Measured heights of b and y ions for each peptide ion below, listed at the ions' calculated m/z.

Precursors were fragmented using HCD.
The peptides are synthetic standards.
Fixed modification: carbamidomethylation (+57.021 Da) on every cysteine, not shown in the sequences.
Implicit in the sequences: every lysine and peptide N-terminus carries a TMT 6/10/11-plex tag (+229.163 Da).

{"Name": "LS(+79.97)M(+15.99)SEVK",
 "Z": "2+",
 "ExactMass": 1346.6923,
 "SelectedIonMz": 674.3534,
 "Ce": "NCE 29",
 "peaks": [[343.254, 75.00, "b1"], [376.276, 100.00, "y1"], [475.344, 58.01, "y2"], [510.253, 37.99, "b2"], [604.387, 32.01, "y3"], [691.419, 49.00, "y4"], [838.454, 40.99, "y5"], [873.363, 14.00, "b5"], [972.431, 18.01, "b6"]]}

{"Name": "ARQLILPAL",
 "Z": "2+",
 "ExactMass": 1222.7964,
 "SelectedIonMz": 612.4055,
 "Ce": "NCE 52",
 "peaks": [[132.102, 16.12, "y1"], [203.139, 25.80, "y2"], [300.192, 29.02, "y3"], [301.207, 32.25, "b1"], [349.729, 62.90, "b4++"], [406.271, 24.19, "b5++"], [457.308, 100.00, "b2"], [462.813, 1.61, "b6++"], [511.340, 1.61, "b7++"], [585.367, 41.92, "b3"], [698.451, 46.78, "b4"], [767.503, 9.67, "y7"], [811.535, 17.74, "b5"], [924.619, 1.61, "b6"]]}

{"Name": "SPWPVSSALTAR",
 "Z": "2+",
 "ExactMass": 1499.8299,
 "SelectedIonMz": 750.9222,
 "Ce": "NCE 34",
 "peaks": [[175.119, 25.00, "y1"], [246.156, 4.00, "y2"], [317.202, 100.00, "b1"], [347.204, 3.00, "y3"], [414.255, 4.00, "b2"], [451.259, 4.00, "y9++"], [460.288, 2.00, "y4"], [531.325, 3.00, "y5"], [544.298, 1.00, "y10++"], [592.825, 3.00, "y11++"], [600.334, 34.01, "b3"], [618.357, 6.00, "y6"], [697.387, 1.00, "b4"], [705.389, 12.00, "y7"], [796.456, 8.00, "b5"], [804.457, 5.00, "y8"], [883.488, 6.00, "b6"], [901.510, 56.01, "y9"], [970.520, 1.00, "b7"], [1041.557, 6.00, "b8"], [1087.589, 7.00, "y10"], [1154.641, 4.00, "b9"], [1184.642, 46.00, "y11"], [1255.688, 1.00, "b10"], [1326.725, 3.00, "b11"]]}

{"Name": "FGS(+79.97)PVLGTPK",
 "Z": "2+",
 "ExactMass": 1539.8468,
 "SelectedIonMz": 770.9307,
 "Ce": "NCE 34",
 "peaks": [[376.276, 17.00, "y1"], [377.239, 21.00, "b1"], [434.260, 18.01, "b2"], [473.328, 100.00, "y2"], [574.376, 10.00, "y3"], [601.258, 2.00, "b3"], [631.398, 28.00, "y4"], [744.482, 17.00, "y5"], [797.380, 4.00, "b5"], [843.550, 3.00, "y6"], [910.464, 2.00, "b6"], [940.603, 29.00, "y7"]]}

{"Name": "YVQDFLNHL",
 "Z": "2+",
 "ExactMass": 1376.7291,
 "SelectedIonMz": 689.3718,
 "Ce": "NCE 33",
 "peaks": [[269.161, 100.00, "y2"], [383.204, 31.01, "y3"], [393.234, 15.00, "b1"], [492.302, 13.00, "b2"], [496.288, 4.00, "y4"], [620.361, 8.00, "b3"], [623.825, 31.01, "b8++"], [643.356, 9.00, "y5"], [735.387, 43.99, "b4"], [882.456, 27.00, "b5"], [985.510, 1.00, "y8"], [995.540, 24.00, "b6"], [1109.583, 45.00, "b7"]]}

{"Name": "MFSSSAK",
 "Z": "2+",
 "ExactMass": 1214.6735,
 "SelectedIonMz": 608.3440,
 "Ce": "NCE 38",
 "peaks": [[361.211, 100.00, "b1"], [376.276, 54.00, "y1"], [447.313, 30.00, "y2"], [508.279, 42.99, "b2"], [534.345, 29.00, "y3"], [595.311, 32.01, "b3"], [621.377, 28.00, "y4"], [682.343, 18.01, "b4"], [708.409, 56.01, "y5"], [769.375, 30.00, "b5"], [840.412, 17.00, "b6"], [855.477, 72.02, "y6"]]}

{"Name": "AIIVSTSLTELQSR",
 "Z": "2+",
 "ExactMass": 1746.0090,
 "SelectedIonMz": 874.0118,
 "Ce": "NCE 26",
 "peaks": [[175.119, 15.00, "y1"], [262.151, 8.00, "y2"], [301.207, 56.01, "b1"], [390.210, 5.00, "y3"], [414.291, 100.00, "b2"], [503.294, 39.99, "y4"], [527.375, 97.02, "b3"], [626.444, 75.00, "b4"], [632.336, 5.00, "y5"], [713.476, 23.00, "b5"], [733.384, 15.00, "y6"], [814.524, 8.00, "b6"], [846.468, 13.00, "y7"], [901.556, 6.00, "b7"], [933.500, 18.99, "y8"], [1014.640, 6.00, "b8"], [1034.548, 13.00, "y9"], [1115.687, 7.00, "b9"], [1121.580, 48.00, "y10"], [1220.648, 37.01, "y11"], [1244.730, 11.00, "b10"], [1333.732, 37.99, "y12"], [1446.816, 14.00, "y13"]]}

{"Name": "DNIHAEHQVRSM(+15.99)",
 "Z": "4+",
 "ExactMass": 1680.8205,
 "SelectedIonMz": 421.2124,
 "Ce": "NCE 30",
 "peaks": [[166.053, 8.00, "y1"], [253.085, 5.00, "y2"], [318.660, 6.00, "y5++"], [345.197, 36.01, "b1"], [349.512, 34.01, "b7+++"], [355.195, 73.00, "b4++"], [370.842, 16.00, "y9+++"], [387.190, 20.00, "y6++"], [390.714, 28.00, "b5++"], [392.198, 31.01, "b8+++"], [408.536, 3.00, "y10+++"], [409.186, 25.00, "y3"], [425.221, 5.00, "b9+++"], [446.551, 5.00, "y11+++"], [451.711, 2.00, "y7++"], [455.235, 79.00, "b6++"], [459.240, 100.00, "b2"], [477.255, 8.00, "b10+++"], [487.230, 33.01, "y8++"], [506.265, 6.00, "b11+++"], [508.255, 43.99, "y4"], [523.764, 68.02, "b7++"], [555.759, 36.01, "y9++"], [572.324, 66.99, "b3"], [587.794, 8.00, "b8++"], [636.313, 25.00, "y5"], [637.328, 10.00, "b9++"], [709.383, 8.00, "b4"], [773.372, 2.00, "y6"], [780.420, 6.00, "b5"], [902.415, 3.00, "y7"], [909.463, 15.00, "b6"]]}

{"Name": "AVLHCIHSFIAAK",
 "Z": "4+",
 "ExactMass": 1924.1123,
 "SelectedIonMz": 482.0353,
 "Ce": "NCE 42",
 "peaks": [[224.160, 2.00, "y2++"], [301.207, 16.00, "b1"], [325.713, 30.00, "b4++"], [354.202, 14.00, "b7+++"], [376.276, 71.00, "y1"], [383.213, 9.00, "b8+++"], [400.276, 48.00, "b2"], [405.728, 77.00, "b5++"], [432.236, 2.00, "b9+++"], [447.313, 83.98, "y2"], [462.270, 18.99, "b6++"], [513.360, 60.99, "b3"], [517.289, 15.00, "b12+++"], [518.350, 100.00, "y3"], [530.800, 28.00, "b7++"], [574.316, 18.99, "b8++"], [631.434, 13.00, "y4"], [647.850, 1.00, "b9++"], [650.419, 27.00, "b4"], [778.502, 1.00, "y5"], [810.449, 22.00, "b5"], [923.533, 16.00, "b6"]]}